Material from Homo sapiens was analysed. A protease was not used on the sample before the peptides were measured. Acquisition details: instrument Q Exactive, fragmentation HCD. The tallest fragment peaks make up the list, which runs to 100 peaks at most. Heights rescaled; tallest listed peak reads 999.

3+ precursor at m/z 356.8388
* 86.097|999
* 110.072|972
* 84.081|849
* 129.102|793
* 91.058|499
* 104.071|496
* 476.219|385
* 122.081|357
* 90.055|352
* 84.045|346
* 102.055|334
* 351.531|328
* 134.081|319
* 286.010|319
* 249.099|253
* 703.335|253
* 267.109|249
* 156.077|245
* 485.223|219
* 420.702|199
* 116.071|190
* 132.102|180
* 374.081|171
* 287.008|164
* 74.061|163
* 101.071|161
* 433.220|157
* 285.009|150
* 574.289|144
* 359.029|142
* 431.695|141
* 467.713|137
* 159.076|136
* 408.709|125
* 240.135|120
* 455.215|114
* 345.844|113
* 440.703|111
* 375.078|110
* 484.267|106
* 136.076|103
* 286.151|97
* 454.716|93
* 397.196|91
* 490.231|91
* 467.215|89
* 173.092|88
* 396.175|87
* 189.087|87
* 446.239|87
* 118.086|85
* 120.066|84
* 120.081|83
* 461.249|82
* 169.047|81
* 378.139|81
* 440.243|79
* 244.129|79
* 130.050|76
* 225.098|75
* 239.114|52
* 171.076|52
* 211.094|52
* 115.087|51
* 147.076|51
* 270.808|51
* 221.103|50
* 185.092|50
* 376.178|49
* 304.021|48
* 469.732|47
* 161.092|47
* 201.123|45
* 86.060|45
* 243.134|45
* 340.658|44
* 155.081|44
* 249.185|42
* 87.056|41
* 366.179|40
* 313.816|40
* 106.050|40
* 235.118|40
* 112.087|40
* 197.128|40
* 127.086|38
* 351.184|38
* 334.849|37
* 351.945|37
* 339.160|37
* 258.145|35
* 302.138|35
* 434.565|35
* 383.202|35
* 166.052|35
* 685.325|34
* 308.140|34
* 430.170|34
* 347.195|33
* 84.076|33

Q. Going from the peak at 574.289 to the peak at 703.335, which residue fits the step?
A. The residue matching the gap of 129.046 is glutamate (E), residue mass 129.043.

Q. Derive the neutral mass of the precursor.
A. The value is 1067.495 Da, the product of (m/z − 1.00728) and 3.

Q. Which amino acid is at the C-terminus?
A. A = alanine.

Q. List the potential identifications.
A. VEHEQREAA
Assignment confidence: 90%

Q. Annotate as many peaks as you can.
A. imm(E-H2O) (84.045), y1 (90.055), imm(Q) (101.071), imm(E) (102.055), imm(H) (110.072), imm(R-NH3) (112.087), y2 (161.092), a2 (201.123), y6³⁺ (235.118), b3 (366.179), y7²⁺ (420.702), y4 (446.239), b7²⁺ (454.716), y8-H2O²⁺ (476.219), y8²⁺ (485.223), b8²⁺ (490.231), y5 (574.289), y6-H2O (685.325), y6 (703.335)